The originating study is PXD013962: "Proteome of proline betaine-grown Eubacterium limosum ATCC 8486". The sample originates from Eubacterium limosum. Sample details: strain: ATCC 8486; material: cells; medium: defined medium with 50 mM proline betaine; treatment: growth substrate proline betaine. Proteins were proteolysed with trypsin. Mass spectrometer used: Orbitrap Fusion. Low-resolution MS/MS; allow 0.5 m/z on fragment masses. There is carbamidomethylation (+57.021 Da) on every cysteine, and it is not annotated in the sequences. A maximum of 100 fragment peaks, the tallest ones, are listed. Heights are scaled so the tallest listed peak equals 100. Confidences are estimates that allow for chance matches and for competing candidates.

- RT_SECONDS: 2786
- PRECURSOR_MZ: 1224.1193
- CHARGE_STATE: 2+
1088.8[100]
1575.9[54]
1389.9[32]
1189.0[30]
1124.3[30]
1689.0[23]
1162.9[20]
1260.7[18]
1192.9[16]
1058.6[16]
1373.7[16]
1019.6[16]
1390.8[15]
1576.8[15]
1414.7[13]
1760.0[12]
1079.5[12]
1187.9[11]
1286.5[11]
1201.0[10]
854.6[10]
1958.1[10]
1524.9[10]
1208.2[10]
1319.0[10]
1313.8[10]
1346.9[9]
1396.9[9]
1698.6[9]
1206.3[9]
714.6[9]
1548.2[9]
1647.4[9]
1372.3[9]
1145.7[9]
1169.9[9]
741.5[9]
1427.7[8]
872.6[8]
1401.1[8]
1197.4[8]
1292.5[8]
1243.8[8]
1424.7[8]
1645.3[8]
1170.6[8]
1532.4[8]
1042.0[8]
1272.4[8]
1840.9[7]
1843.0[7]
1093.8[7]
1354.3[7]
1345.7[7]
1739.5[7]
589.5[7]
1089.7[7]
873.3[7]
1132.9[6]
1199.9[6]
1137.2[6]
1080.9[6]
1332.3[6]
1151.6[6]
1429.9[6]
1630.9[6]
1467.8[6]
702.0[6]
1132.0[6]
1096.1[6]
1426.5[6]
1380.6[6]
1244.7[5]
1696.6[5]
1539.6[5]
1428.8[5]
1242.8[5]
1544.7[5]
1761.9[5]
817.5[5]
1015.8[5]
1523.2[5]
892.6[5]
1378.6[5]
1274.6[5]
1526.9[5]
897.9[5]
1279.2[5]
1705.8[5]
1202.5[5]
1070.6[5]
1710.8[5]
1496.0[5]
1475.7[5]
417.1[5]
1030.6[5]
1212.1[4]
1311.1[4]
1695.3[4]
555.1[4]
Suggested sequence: EAAPFGDALWEQIDTTIVETLK
Assignment confidence: secure
Other possibilities: none close
Molecular formula: C111H171N25O37; Theoretical neutral mass: 2446.2268 Da; Mass error: -1.1 ppm; Explained intensity: 42%; Observed mass: 2446.224 Da; Stretches of unproven order: E1-A2, P4-D7, Q12-I13, D14-I17, E19-K22
Fragment assignments: y5 = 589.5, b8-H2O = 741.5, b9-H2O = 854.6, b9 = 872.6, y9 = 1019.6, a10 = 1030.6, b10 = 1058.6, y19++ = 1088.8, y20++ = 1124.3, b11-NH3 = 1170.6, y11-H2O = 1242.8, y11-NH3 = 1243.8, y11-NH3 isotope = 1244.7, y11 = 1260.7, y12 = 1389.9, y12 isotope = 1390.8, b13 = 1428.8, b13 isotope = 1429.9, b14-NH3 = 1526.9, y13 = 1575.9, y13 isotope = 1576.8, y14 = 1689.0, y15 = 1760.0, b18 = 1958.1